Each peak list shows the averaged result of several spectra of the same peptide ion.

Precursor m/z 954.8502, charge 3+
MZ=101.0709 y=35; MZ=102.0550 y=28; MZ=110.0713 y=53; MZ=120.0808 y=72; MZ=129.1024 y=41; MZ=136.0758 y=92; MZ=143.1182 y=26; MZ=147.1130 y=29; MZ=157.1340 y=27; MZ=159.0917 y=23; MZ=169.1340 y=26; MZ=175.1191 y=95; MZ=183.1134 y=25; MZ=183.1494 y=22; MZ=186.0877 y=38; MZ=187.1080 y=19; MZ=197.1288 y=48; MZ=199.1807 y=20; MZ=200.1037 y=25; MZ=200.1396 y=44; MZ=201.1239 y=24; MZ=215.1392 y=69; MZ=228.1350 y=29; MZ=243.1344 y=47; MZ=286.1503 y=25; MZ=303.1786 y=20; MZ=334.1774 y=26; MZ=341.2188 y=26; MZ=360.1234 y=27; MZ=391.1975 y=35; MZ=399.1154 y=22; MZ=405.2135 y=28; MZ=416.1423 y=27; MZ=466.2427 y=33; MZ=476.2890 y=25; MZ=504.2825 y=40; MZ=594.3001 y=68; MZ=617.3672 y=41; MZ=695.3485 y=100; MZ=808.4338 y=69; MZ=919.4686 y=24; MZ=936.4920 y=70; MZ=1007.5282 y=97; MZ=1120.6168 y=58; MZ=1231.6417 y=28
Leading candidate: VAYGILVQSALLGQDDVLAQLTGAYQR
Confidence in the match: high
Elemental formula: C128H208N34O40
Monoisotopic mass: 2861.5287 Da
Explained intensity: 71%
Bonds covered: 13 of 26
Species: Escherichia coli
Residues whose order the peaks leave open: V1-Y3, V7-V17, G23-A24
Ion assignments: 101.07 (imm. Q) | 136.08 (imm. Y) | 143.12 (a2) | 175.12 (y1) | 186.09 (GQ internal) | 197.13 (LT-H2O internal) | 200.10 (AQ internal) | 200.14 (VQ-CO internal) | 215.14 (LT internal) | 228.14 (VQ internal) | 286.15 (y2-NH3) | 303.18 (y2) | 334.18 (b3) | 341.22 (LVQ internal) | 391.20 (b4) | 405.21 (AYGI internal) | 416.14 (GQDD internal) | 466.24 (y3) | 476.29 (a5) | 504.28 (b5) | 594.30 (y5) | 617.37 (b6) | 695.35 (y6) | 808.43 (y7) | 919.47 (y8-NH3) | 936.49 (y8) | 1007.53 (y9) | 1120.62 (y10)

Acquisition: Species of origin: Escherichia coli. Fragmented by HCD.